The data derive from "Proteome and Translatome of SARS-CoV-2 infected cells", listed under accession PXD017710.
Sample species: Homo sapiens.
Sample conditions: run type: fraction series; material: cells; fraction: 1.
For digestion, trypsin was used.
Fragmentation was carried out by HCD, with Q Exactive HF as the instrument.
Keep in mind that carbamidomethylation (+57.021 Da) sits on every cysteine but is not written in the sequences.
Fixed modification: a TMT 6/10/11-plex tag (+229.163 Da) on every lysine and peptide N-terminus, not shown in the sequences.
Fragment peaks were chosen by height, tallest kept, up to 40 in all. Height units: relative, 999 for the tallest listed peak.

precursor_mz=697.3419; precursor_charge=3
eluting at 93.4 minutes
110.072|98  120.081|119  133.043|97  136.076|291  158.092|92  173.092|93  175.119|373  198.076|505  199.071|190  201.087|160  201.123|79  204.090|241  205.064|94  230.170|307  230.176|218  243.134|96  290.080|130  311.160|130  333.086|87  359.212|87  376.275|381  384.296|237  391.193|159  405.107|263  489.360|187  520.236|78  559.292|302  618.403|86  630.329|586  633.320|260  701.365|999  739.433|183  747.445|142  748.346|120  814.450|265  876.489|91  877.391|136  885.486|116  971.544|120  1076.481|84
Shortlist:
#1 EAQ[+0.9840]AALAEAQEDLESER	98%
PTMs: deamidation on Q3
Error: +1.2 ppm
Share of listed intensity explained: 52%
Bonds covered: 13 of 16
Protein match: Myosin-14 (MYH14, Q7Z406)
Order not shown by the fragments: A2-Q3, A9-Q10, S15-E16
Ion assignments: {"701.365": "b(5)", "630.329": "b(4)", "175.119": "y(1)", "230.170": "cleaved tag", "559.292": "b(3)", "814.450": "b(6)", "633.320": "y(5)", "201.087": "int. AQ[+0.9840]", "391.193": "y(3)", "877.391": "y(7)", "748.346": "y(6)", "885.486": "b(7)", "243.134": "int. LE", "173.092": "int. AQ[+0.9840]-CO", "158.092": "y(1)-NH3", "359.212": "b(1)", "1076.481": "y(9)", "520.236": "y(4)"}